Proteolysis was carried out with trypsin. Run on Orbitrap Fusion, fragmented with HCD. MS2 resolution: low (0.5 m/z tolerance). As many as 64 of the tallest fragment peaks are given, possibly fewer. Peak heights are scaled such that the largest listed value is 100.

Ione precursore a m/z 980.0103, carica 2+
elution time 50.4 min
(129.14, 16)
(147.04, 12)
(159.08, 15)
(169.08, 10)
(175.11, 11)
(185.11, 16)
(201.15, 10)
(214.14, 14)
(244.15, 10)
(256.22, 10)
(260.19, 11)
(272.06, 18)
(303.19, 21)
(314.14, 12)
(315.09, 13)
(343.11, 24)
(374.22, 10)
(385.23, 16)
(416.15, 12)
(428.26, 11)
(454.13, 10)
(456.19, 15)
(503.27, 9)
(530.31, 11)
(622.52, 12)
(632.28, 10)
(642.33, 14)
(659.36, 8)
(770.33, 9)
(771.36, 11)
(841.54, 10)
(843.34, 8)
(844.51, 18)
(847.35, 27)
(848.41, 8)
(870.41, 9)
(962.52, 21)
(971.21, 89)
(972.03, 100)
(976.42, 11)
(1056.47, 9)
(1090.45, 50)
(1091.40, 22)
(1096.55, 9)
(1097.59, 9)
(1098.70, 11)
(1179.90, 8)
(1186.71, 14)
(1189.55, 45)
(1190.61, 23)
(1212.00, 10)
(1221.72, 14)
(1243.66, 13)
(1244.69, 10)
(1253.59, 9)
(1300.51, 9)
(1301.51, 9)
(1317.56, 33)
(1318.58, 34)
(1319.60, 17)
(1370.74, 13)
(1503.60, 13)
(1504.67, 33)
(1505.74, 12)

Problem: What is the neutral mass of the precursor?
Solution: With 1.00728 as the proton mass, (m/z − 1.00728) × 2 = 1958.006 Da.

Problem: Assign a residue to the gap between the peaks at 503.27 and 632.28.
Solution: Gap of 129.01 observed, consistent with residue mass 129.04 for glutamate (E).

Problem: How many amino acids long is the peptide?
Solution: 17 residues in total.

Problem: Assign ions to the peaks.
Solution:
- y1, 147.04
- y2, 260.19
- y3, 374.22
- y4, 503.27
- y5, 632.28
- y7, 844.51
- y10, 1186.71
- y11, 1243.66
- y11^2+, 622.52
- b3, 343.11
- y1-H2O, 129.14
- b4-H2O, 454.13
- a2, 214.14
- a3, 315.09
- prec-H2O^2+, 971.21
- y11 isotope, 1244.69

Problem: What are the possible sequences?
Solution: QLTEEDGVRSVIEENIK
P(correct): 90%